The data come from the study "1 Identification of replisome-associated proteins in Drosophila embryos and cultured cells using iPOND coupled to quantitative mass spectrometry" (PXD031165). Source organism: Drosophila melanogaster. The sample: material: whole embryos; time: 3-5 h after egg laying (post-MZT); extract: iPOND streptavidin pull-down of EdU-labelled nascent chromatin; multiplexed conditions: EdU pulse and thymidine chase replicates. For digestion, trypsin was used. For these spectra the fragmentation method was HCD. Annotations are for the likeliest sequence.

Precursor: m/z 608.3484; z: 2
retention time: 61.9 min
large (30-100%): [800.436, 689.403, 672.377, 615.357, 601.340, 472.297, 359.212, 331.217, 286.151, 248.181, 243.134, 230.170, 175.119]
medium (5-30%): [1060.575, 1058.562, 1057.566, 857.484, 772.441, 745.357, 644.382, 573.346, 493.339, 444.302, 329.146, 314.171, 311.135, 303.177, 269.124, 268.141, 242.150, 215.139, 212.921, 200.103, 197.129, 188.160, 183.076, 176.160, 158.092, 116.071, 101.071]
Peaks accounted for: 601.340 is b3; 230.170 is cleaved tag; 175.119 is y1; 672.377 is b4; 359.212 is b1; 800.436 is b5; 472.297 is b2; 615.357 is y5; 286.151 is y2-NH3; 243.134 is LE internal; 331.217 is a1; 101.071 is imm Q; 200.103 is AQ internal; 158.092 is y1-NH3; 857.484 is y7; 772.441 is a5; 573.346 is a3; 329.146 is EAQ internal; 644.382 is a4; 242.150 is QI internal; 314.171 is LEA internal; 303.177 is y2; 215.139 is LE-CO internal; 444.302 is a2; 311.135 is EAQ-H2O internal
Suggested sequence: [TMT6plex]-ELEAQIQR, 0.99
Theoretical neutral mass: 1214.6822 Da; Precursor mass error: +0.0 ppm; Matched intensity: 76%; Bonds covered: 7 of 7; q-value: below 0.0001; Observed mass: 1214.682 Da